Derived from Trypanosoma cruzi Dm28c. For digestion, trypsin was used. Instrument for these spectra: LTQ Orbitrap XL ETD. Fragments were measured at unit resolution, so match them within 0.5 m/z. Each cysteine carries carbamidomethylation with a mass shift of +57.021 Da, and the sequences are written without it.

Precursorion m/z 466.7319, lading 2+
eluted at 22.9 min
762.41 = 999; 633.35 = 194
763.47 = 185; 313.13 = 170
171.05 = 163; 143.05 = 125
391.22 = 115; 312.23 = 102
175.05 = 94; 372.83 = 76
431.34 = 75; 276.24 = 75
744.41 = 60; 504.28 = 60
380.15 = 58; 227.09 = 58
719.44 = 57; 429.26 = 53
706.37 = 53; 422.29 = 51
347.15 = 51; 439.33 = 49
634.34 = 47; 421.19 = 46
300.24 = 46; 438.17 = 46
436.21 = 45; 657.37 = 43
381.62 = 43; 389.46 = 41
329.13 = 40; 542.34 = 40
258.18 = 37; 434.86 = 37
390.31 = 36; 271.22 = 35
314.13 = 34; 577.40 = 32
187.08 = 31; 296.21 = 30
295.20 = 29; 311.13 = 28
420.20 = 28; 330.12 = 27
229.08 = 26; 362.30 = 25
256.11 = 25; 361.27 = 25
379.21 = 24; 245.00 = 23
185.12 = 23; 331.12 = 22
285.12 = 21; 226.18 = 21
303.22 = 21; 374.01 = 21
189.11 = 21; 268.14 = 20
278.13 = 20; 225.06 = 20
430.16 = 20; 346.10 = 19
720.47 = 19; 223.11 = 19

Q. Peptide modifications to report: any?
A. The answer is no.

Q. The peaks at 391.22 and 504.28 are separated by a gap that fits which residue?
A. Between the peaks lies a gap of 113.06, matching leucine or isoleucine (L/I), for which the residue mass is 113.08.

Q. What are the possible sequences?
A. AVEELDEK (0.99)

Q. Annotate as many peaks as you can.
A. [(276.24, "y2"), (391.22, "y3"), (504.28, "y4"), (633.35, "y5"), (762.41, "y6"), (171.05, "b2"), (300.24, "b3"), (429.26, "b4"), (542.34, "b5"), (657.37, "b6"), (258.18, "y2-H2O"), (744.41, "y6-H2O"), (143.05, "a2"), (430.16, "b4+i"), (634.34, "y5+i"), (763.47, "y6+i")]

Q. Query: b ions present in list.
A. b2, b3, b4, b5 and b6.

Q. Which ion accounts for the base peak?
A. The signal at m/z 762.41 is annotated y6: the last 6 residues (EELDEK), charge 1+.